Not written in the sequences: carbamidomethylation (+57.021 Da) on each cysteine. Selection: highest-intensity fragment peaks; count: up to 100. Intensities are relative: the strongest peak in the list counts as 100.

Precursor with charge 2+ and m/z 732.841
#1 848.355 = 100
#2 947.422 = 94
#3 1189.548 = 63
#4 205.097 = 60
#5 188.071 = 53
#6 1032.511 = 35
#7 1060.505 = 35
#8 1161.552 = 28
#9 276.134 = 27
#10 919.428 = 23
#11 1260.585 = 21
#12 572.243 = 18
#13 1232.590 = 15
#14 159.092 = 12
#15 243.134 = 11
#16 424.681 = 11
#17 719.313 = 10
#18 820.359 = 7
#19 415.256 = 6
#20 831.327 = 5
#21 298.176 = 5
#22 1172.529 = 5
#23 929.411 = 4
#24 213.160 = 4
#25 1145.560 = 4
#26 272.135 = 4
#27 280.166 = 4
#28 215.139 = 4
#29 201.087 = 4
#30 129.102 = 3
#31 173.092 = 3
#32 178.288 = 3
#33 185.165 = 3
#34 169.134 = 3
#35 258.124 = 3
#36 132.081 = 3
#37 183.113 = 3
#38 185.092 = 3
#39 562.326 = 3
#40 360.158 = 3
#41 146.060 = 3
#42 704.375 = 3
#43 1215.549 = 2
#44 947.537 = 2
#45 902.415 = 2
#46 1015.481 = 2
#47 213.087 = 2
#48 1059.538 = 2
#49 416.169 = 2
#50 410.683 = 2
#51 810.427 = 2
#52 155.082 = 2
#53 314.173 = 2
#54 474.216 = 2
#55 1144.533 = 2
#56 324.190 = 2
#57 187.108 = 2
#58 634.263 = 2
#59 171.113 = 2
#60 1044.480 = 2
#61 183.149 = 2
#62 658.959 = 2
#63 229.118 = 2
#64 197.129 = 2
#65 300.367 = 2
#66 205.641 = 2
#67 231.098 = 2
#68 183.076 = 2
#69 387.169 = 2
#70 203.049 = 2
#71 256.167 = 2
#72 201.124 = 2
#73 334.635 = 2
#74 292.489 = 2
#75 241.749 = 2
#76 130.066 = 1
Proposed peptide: RDNGEFEVIEAW [very strong]
Modifications: none
Intensity explained: 81%
Cleavages seen: 8 of 11
Protein match: Glutamate dehydrogenase (gdh-1, Q23621)
Taxon: Caenorhabditis elegans
Order not shown by the fragments: R1-D2, N3-E5
Assignments:
| m/z | ion |
|---|---|
| 848.355 | b7 |
| 947.422 | b8 |
| 1189.548 | b10 |
| 205.097 | y1 |
| 1032.511 | a9 |
| 1060.505 | b9 |
| 1161.552 | a10 |
| 276.134 | y2 |
| 919.428 | a8 |
| 1260.585 | b11 |
| 572.243 | b5 |
| 1232.590 | a11 |
| 159.092 | Imm-W |
| 243.134 | internal-IE |
| 424.681 | b7^2 |
| 719.313 | b6 |
| 820.359 | a7 |
| 831.327 | b7-NH3 |
| 1172.529 | b10-NH3 |
| 929.411 | b8-H2O |
| 213.160 | internal-VI |
| 272.135 | b2 |
| 215.139 | internal-IE-CO |
| 201.087 | internal-EA |
| 173.092 | internal-EA-CO |
| 185.165 | internal-VI-CO |
| 258.124 | y2-H2O |
| 360.158 | b6^2 |
| 416.169 | b7-NH3^2 |
| 314.173 | internal-IEA |
| 474.216 | b8^2 |
| 229.118 | internal-EV |
| 183.076 | internal-EA-H2O |
| 387.169 | y3-H2O |
| 201.124 | internal-EV-CO |

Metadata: This one is from Caenorhabditis elegans. Recorded for this sample: strain: syp-4::ha(ie29); gfp::cosa-1(meIs8); genotype: HA-tagged SYP-4, GFP-tagged COSA-1; material: meiotic nuclei from germline; time: young adult (48 hours after L1); medium: peptone-enriched nematode growth medium with E. coli OP50; treatment: bait: anti-HA antibody (SYP-4::HA); extract: anti-HA immunoprecipitation, in-gel digestion. The digesting enzyme was chymotrypsin.